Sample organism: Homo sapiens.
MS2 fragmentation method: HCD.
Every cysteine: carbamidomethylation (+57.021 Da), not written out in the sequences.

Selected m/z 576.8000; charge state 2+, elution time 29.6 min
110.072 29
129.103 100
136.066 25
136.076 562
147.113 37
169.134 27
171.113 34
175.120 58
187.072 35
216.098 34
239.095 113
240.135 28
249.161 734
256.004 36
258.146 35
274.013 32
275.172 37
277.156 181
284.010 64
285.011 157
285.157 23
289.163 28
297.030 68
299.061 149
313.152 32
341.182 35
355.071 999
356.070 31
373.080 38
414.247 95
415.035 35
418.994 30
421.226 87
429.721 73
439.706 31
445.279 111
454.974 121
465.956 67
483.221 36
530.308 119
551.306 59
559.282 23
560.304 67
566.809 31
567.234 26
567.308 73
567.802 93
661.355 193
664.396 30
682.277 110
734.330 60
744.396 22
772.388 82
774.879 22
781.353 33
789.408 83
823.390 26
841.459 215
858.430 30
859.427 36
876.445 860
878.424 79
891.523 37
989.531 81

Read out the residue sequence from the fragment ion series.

The precursor sits at m/z 576.8000 with charge 2+, so the neutral mass is 1151.585 Da.

Stepping through the y ions from the C-terminus, beginning from water plus a proton (19.018):
y1 147.113: +128.095 = K
y2 275.172: +128.059 = Q
y4 445.279: +170.107 = a gap that could be A + V, or G + L/I
y5 560.304: +115.025 = D
y6 661.355: +101.051 = T
y7 789.408: +128.053 = Q
y8 876.445: +87.037 = S
y9 989.531: +113.086 = L/I
Between the last y ion and the whole peptide (MH+): 163.06 = Y

b ladder as read from the N-terminus, with a proton (1.007) as the base:
b2 277.156: +276.149 = a gap that could be L/I + Y
b ion 878.424: +601.268 = residues left unassigned
MH+ - H2O - last b ion: 256.16 = a gap that could be K + Q

From these steps alone: YLSQTD<gap 170.107>QK. L stands for leucine or isoleucine, which have the same mass.

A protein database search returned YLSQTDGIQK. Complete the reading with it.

170.107 = GI (calculated 170.106)
The whole peptide comes to 1151.582 Da, against 1151.585 measured.

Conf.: very high, 99%
Fragment ions:
y8	876.445
a2	249.161
imm Y	136.076
y6	661.355
b2	277.156
y4	445.279
y1-18	129.103
parent-18^2	567.802
y7	789.408
y7-17	772.388
y9	989.531
b8	878.424
y8-18^2	429.721
y5	560.304
y2	275.172
y1	147.113
y8-17	859.427
y2-17	258.146
SQ internal	216.098
GI internal	171.113
y8-18	858.430